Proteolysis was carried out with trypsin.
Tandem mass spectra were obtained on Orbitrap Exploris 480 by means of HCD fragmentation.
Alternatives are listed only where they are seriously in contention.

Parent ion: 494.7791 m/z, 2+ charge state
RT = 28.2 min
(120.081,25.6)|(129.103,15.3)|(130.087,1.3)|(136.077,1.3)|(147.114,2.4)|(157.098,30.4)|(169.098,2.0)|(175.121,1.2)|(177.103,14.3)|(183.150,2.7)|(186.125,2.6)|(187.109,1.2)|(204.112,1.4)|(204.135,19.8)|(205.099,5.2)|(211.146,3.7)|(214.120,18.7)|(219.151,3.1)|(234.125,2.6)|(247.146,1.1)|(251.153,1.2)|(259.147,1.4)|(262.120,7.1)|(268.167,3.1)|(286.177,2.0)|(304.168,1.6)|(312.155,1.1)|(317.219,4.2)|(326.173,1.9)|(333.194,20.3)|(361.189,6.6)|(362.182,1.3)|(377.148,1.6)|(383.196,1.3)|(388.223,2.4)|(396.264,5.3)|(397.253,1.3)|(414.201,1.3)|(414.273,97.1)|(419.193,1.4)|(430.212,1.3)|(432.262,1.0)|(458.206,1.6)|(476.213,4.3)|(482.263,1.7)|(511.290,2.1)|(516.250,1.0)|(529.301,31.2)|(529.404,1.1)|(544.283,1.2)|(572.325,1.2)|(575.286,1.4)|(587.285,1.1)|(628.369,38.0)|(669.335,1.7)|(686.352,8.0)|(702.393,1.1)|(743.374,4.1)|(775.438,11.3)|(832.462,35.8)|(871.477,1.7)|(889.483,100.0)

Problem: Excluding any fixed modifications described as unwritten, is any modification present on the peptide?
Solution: No, nothing to report.

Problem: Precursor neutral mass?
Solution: With 1.00728 as the proton mass, (m/z − 1.00728) × 2 = 987.544 Da.

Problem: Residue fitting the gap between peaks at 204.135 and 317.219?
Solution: Between the peaks lies a gap of 113.084, matching leucine or isoleucine (L/I), for which the residue mass is 113.084.

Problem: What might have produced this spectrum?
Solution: VGGFVDPLGK (confident, 99%)

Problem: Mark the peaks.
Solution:
- Imm-F, 120.081
- a2, 129.103
- y1-NH3, 130.087
- y1, 147.114
- b2, 157.098
- internal GF-CO, 177.103
- internal PL-CO, 183.150
- a3, 186.125
- y2-NH3, 187.109
- y2, 204.135
- internal GF, 205.099
- internal PL, 211.146
- b3, 214.120
- internal FV-CO, 219.151
- internal FV, 247.146
- internal GGF, 262.120
- internal PLG, 268.167
- internal GFV, 304.168
- internal VDP, 312.155
- y3, 317.219
- internal DPL, 326.173
- a4, 333.194
- b4, 361.189
- internal DPLG, 383.196
- y7^2+, 388.223
- y4-H2O, 396.264
- y4, 414.273
- internal GFVD, 419.193
- y5-H2O, 511.290
- y5, 529.301
- b6, 575.286
- y6, 628.369
- y7, 775.438
- y8, 832.462
- y9-H2O, 871.477
- y9, 889.483

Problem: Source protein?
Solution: Aldehyde ferredoxin oxidoreductase (C3Y92_00790, A0A4V0YQC8, Solidesulfovibrio carbinolicus), residues 454 to 463.

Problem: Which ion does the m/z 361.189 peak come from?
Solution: That peak, m/z 361.189, is b4: the first 4 residues (VGGF), charge 1+.